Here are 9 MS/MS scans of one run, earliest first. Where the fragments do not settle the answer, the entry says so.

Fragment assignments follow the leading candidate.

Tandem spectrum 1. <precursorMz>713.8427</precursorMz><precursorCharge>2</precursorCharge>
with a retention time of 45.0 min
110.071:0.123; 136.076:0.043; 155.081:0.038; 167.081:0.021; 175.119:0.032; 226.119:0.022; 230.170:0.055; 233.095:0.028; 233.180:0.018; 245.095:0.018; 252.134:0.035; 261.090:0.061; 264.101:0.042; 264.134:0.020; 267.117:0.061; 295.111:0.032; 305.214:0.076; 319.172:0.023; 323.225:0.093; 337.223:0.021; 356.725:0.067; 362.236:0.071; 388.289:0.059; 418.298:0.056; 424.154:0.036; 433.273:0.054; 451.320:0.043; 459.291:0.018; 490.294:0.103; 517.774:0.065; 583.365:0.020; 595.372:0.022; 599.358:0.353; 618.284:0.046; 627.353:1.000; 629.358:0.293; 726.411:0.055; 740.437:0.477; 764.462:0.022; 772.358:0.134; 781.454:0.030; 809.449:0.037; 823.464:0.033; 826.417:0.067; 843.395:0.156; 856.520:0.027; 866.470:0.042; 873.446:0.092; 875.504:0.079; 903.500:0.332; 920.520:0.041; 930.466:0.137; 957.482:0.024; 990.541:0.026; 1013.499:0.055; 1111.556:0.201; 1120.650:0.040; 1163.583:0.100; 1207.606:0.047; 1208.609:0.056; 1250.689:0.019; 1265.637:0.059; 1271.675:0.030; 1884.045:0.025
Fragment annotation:
y2	264.10
b1	433.27
b2	490.29
b3	627.35
b4	740.44
b5	903.50
b6++	517.77
b7	1163.58
a3	599.36
a5	875.50
internal ME-CO	233.10
internal ME	261.09
internal YM-CO	267.12
internal YM	295.11
internal YME	424.15
imm(H)	110.07
imm(Y)	136.08
cleaved tag	305.21
Suggested sequence: [+304.2071]-QGHIYMEMN [99%]
Calculated monoisotopic mass: 1425.6705 Da; Backbone bonds with an ion: 7 of 8; Source protein: AP-2 complex subunit beta (Ap2b1, P62944); Species: Rattus norvegicus; Observed mass: 1425.671 Da

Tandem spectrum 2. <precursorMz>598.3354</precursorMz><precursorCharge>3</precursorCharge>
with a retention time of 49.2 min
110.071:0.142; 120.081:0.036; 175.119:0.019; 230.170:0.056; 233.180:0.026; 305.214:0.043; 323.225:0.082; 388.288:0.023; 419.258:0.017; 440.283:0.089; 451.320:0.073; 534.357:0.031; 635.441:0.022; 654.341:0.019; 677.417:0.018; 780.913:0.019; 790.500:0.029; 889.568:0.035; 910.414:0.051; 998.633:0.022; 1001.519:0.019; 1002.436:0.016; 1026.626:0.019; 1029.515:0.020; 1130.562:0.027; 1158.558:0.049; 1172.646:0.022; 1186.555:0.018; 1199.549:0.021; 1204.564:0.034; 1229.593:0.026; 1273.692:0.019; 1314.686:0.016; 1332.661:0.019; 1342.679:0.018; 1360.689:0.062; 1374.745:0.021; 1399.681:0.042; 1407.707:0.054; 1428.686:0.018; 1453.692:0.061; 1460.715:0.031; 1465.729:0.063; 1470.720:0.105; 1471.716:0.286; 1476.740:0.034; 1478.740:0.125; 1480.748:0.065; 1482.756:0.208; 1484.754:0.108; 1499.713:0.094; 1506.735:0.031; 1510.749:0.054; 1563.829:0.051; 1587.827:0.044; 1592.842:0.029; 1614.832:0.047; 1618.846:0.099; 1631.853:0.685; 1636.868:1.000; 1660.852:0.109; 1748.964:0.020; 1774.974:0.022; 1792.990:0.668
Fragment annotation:
y1	451.32
y3	635.44
y8	1172.65
y9	1273.69
y10	1374.75
b1	419.26
b7	1029.52
b8	1158.56
b9	1229.59
b10	1342.68
a7	1001.52
a8	1130.56
a10	1314.69
precursor	1792.99
cleaved tag	305.21
Suggested sequence: [+304.2071]-NTTGVTEEALK[+304.2071] plus a sodium ion in place of a proton (+21.982 Da), site not determined [40%]
Observed mass: 1791.984 Da

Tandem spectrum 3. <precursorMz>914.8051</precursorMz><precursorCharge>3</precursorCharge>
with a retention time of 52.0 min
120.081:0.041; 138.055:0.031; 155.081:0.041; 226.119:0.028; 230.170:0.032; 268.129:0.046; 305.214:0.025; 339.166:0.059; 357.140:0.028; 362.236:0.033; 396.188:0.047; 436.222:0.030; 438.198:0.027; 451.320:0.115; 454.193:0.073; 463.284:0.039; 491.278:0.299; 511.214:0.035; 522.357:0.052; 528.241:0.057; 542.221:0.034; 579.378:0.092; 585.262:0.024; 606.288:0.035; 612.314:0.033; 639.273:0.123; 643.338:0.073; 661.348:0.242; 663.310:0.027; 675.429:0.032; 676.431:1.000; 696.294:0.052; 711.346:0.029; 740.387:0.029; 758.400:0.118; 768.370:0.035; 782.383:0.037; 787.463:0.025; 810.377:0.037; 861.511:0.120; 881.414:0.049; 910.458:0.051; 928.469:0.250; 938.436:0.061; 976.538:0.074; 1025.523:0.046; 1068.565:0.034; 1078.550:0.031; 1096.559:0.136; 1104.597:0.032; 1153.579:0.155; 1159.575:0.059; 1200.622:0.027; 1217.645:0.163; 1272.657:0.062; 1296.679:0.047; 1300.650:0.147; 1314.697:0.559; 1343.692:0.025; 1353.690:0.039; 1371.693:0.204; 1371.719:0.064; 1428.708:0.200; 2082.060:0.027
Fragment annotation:
y1	451.32
y2	522.36
y3	579.38
y4	676.43
y6	861.51
y7	976.54
y9	1104.60
y10	1217.65
y11	1314.70
y12	1371.72
y20	2082.06
b1	362.24
b2	491.28
b4	661.35
b5	758.40
b7	928.47
b8	1025.52
b9	1096.56
b10	1153.58
b11	1300.65
b12	1371.69
b13	1428.71
y5-NH3	787.46
y10-NH3	1200.62
y11-H2O	1296.68
b4-H2O	643.34
b5-H2O	740.39
b7-H2O	910.46
b9-H2O	1078.55
a2	463.28
a9	1068.57
a11	1272.66
a12	1343.69
internal GP	155.08
internal QP	226.12
internal P[+15.9949]GP	268.13
internal P[+15.9949]GPA	339.17
internal P[+15.9949]GAD	357.14
internal P[+15.9949]GPAG	396.19
internal PP[+15.9949]GPA	436.22
internal P[+15.9949]GPP[+15.9949]G	438.20
internal PP[+15.9949]GAD	454.19
internal PP[+15.9949]GADG	511.21
internal P[+15.9949]GADGQ	542.22
imm(F)	120.08
cleaved tag	305.21
Suggested sequence: [+304.2071]-GEP[+15.9949]GPP[+15.9949]GPAGFAGPP[+15.9949]GADGQPGAK[+304.2071] [75%]
Observed mass: 2741.393 Da

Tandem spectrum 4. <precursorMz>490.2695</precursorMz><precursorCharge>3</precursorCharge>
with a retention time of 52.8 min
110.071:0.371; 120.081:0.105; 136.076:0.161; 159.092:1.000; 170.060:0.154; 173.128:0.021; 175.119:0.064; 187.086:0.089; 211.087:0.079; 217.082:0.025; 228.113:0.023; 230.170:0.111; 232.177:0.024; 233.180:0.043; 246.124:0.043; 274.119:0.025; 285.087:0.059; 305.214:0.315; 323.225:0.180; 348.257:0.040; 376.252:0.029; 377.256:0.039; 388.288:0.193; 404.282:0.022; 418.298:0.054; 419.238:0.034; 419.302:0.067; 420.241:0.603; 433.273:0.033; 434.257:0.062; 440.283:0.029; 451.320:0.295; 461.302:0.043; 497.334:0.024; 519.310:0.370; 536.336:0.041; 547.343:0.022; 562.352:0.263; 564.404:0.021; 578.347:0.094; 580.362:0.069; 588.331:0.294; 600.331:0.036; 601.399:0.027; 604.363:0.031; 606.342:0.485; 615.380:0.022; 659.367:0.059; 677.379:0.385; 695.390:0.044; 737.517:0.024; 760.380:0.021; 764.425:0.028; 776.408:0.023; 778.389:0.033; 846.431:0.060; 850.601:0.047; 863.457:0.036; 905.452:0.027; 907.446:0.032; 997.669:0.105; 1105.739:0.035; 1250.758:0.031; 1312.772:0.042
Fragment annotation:
y1	451.32
y2	562.35
y3	677.38
y4	863.46
b1	420.24
b2	519.31
b3	606.34
b5	907.45
y3-H2O	659.37
y4-NH3	846.43
b3-H2O	588.33
a3	578.35
internal SW-CO	246.12
internal SW	274.12
imm(W)	159.09
cleaved tag	305.21
Suggested sequence: [+304.2071]-DVSWDE[-18.0106]K[+304.2071] [50%]; or [+304.2071]-DVSWD[-18.0106]EK[+304.2071] [40%]
Source protein: G protein-regulated inducer of neurite outgrowth 1 (Gprin1, A0A8I6AJM0); Species: Rattus norvegicus; Observed mass: 1467.787 Da

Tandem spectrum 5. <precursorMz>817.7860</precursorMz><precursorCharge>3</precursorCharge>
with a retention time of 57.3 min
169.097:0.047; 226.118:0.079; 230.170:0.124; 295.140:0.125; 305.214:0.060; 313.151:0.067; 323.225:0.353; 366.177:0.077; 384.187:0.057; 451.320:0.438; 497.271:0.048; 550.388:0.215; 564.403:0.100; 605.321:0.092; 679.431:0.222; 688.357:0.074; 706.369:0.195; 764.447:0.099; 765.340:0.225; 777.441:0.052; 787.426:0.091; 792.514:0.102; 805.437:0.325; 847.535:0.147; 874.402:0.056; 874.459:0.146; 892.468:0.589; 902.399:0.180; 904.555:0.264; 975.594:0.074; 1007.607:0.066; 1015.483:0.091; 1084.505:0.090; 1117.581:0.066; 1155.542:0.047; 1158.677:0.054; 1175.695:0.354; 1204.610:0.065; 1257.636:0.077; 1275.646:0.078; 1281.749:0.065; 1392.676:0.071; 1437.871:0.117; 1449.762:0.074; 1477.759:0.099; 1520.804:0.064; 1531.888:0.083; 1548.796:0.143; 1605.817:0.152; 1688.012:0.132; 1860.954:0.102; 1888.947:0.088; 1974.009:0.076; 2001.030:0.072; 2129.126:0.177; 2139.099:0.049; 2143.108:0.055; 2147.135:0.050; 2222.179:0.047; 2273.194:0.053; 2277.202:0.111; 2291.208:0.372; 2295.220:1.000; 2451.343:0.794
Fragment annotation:
y1	451.32
y2	550.39
y3	679.43
y4	792.51
y6	1007.61
y8	1175.70
b3	605.32
b4	706.37
b5	805.44
b6	892.47
b8	1117.58
b9	1204.61
b10	1275.65
y8-NH3	1158.68
b4-H2O	688.36
b5-H2O	787.43
b6-H2O	874.46
b10-H2O	1257.64
a5	777.44
internal SPQ-H2O	295.14
internal SPQ	313.15
internal PQSA	384.19
internal PATNL	497.27
cleaved tag	305.21
Suggested sequence: [+304.2071]-DGQTVSPQSAPATNLEVK[+304.2071] picked at isotope +1 [99%]
Calculated monoisotopic mass: 2449.3310 Da; Backbone bonds with an ion: 12 of 17; Source protein: Electroneutral sodium bicarbonate exchanger 1 (Slc4a8, Q6RVG2); Species: Rattus norvegicus; Observed mass: 2450.336 Da (M+1 peak)

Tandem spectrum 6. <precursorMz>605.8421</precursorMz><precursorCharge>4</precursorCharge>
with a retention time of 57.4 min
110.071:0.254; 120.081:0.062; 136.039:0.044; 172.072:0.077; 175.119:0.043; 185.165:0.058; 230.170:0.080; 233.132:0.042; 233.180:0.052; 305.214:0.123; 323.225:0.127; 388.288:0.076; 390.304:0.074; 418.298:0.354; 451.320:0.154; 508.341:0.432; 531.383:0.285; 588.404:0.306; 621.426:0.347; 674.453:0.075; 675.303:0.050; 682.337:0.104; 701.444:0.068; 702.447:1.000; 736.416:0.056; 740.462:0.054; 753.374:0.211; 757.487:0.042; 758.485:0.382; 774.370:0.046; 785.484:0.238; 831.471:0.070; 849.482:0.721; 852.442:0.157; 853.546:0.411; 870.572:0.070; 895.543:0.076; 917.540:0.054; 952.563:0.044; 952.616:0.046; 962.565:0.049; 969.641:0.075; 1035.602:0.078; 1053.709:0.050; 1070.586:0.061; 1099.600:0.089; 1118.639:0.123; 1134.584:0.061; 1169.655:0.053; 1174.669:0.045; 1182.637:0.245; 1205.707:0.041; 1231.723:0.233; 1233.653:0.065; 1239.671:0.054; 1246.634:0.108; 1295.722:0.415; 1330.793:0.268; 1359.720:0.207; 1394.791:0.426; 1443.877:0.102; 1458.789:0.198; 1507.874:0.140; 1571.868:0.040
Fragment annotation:
y1	451.32
y2	508.34
y3	621.43
y4	758.49
y5	895.54
y6	952.56
y8	1246.63
y9	1359.72
y10	1458.79
y11	1571.87
b1	418.30
b2	531.38
b3	588.40
b4	702.45
b5	849.48
b6	962.57
b5-CH4SO	785.48
b5-H2O	831.47
a1	390.30
a4	674.45
internal GN	172.07
imm(H)	110.07
cleaved tag	305.21
Suggested sequence: [+304.2071]-LLGNM[+15.9949]IVIMM[+31.9898]GHHLGK[+304.2071] [55%]; or [+304.2071]-LLGNM[+15.9949]IVIM[+31.9898]MGHHLGK[+304.2071] [35%]
Observed mass: 2419.339 Da

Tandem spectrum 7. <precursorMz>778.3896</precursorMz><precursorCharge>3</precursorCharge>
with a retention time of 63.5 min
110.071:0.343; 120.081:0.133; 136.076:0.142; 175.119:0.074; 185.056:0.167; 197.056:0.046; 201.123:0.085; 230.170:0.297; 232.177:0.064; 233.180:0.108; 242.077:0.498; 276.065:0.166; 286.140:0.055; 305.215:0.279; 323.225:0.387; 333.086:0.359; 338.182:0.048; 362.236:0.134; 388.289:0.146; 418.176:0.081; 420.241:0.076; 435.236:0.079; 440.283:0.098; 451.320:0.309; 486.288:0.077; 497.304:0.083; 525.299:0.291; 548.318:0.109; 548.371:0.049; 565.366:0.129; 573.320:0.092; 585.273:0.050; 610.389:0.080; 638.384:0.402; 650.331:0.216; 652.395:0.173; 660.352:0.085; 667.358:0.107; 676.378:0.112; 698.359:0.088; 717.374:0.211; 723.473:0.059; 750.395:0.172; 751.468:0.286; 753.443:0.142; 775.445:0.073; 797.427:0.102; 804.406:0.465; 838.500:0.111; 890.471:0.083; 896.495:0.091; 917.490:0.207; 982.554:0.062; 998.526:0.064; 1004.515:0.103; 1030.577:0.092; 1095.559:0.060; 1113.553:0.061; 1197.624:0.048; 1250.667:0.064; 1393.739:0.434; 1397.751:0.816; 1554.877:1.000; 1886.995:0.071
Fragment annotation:
y1	451.32
y2	565.37
y3	652.40
y4	753.44
y7	998.53
y8	1113.55
b2	276.07
b3	333.09
imm(H)	110.07
cleaved tag	305.22
Suggested sequence: DC[+57.0215]GIPLSHLQVDGGMTSNK[+304.2071] [90%]
Calculated monoisotopic mass: 2332.1476 Da; Backbone bonds with an ion: 8 of 18; Source protein: Glycerol kinase (Gk, Q63060); Species: Rattus norvegicus; Observed mass: 2332.147 Da

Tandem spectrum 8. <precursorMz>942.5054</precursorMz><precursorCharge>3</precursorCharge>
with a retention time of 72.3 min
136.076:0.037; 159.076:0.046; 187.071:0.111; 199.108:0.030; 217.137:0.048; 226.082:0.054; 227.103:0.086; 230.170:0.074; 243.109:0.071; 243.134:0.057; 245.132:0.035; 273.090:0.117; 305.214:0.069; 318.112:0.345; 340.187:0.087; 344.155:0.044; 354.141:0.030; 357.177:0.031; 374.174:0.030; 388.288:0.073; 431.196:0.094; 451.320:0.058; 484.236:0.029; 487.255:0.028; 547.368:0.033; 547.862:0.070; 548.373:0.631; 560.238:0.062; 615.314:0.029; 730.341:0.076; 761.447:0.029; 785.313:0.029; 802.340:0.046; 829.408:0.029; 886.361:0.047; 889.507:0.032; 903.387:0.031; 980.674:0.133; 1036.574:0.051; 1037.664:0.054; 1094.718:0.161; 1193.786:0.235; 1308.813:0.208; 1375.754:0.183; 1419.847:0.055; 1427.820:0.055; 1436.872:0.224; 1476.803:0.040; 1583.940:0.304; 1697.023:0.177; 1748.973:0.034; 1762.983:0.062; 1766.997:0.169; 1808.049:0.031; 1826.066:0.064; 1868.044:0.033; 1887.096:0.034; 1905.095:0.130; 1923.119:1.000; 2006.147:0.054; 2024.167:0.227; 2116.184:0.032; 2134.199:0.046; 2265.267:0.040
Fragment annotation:
y1	451.32
y2	548.37
y3	980.67
y4	1094.72
y4++	547.86
y5	1193.79
y6	1308.81
y7	1436.87
y8	1583.94
y9	1697.02
y10	1826.07
y11	1923.12
y12	2024.17
b2	187.07
b3	318.11
b4	431.20
b5	560.24
b7	802.34
b8	903.39
y7-NH3	1419.85
y10-H2O	1808.05
y11-H2O	1905.10
y12-H2O	2006.15
y13-H2O	2134.20
b7-NH3	785.31
b8-NH3	886.36
a2	159.08
internal TP	199.11
internal ML-CO	217.14
internal PE	227.10
internal NQ	243.11
internal LE	243.13
internal ML	245.13
internal PEL	340.19
internal NQT	344.16
internal LEN	357.18
internal MLE	374.17
internal PELF	487.26
internal PELFQ	615.31
internal PELFQD	730.34
internal DVNK[+304.2071]	761.45
cleaved tag	305.21
Suggested sequence: DAMLENQTPELFQDVNK[+304.2071]PK[+304.2071] [99%]
Calculated monoisotopic mass: 2824.4926 Da; Backbone bonds with an ion: 16 of 18; Source protein: Fatty acid synthase (Fasn, P12785); Species: Rattus norvegicus; Observed mass: 2824.494 Da

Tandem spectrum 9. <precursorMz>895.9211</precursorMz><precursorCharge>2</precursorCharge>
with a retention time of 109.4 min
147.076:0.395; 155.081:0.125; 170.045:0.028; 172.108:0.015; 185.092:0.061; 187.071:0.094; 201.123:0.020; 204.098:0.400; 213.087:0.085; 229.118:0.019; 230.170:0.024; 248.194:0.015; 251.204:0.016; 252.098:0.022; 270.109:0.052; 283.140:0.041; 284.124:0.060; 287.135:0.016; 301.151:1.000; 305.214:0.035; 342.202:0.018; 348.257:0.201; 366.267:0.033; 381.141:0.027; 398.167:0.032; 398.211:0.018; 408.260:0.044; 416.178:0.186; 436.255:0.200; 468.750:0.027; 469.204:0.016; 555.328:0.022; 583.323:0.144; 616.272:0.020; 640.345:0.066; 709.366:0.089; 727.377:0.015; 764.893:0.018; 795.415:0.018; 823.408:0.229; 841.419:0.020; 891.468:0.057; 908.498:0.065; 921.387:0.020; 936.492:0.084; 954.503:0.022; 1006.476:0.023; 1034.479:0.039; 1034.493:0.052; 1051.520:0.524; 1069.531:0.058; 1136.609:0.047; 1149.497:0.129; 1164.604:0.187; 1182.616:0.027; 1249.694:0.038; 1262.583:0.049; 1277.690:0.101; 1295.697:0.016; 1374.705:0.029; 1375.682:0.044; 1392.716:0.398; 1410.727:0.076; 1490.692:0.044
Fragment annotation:
y1	147.08
y2	204.10
y3	301.15
y4	416.18
b1	436.26
b2	583.32
b3	640.35
b5	921.39
b6	1034.48
b7	1149.50
b8	1262.58
b10	1490.69
y2-NH3	187.07
y3-H2O	283.14
y3-NH3	284.12
y4-H2O	398.17
b4-H3PO4	709.37
b5-H3PO4	823.41
b6-H3PO4	936.49
b7-H3PO4	1051.52
b8-H3PO4	1164.60
b9-H3PO4	1277.69
b10-H3PO4	1392.72
a1	408.26
a2	555.33
a6	1006.48
internal PG	155.08
internal DP-CO	185.09
internal LD-CO	201.12
internal DP	213.09
internal LD	229.12
internal DPG	270.11
internal LDL	342.20
cleaved tag	305.21
Suggested sequence: [+304.2071]-MFGS[+79.9663]NLDLLDPGQ [85%]
Calculated monoisotopic mass: 1789.8282 Da; Backbone bonds with an ion: 11 of 12; Source protein: cAMP-dependent protein kinase type II-alpha regulatory subunit (Prkar2a, P12368); Species: Rattus norvegicus; Observed mass: 1789.828 Da

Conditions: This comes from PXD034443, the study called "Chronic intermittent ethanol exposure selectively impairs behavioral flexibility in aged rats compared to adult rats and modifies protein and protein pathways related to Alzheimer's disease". The sample is from Rattus norvegicus. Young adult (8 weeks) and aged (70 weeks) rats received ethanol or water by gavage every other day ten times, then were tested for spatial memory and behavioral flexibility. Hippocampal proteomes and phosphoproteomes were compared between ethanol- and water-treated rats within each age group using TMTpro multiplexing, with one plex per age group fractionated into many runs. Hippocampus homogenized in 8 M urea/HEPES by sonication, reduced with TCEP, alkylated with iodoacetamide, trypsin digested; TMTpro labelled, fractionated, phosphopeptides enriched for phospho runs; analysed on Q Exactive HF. Experimental condition: material: hippocampus; time: young adult (8 weeks old at start); tmt mix: ethanol gavage and water gavage rats; fraction: 19. Digestion: trypsin. Run on Q Exactive HF.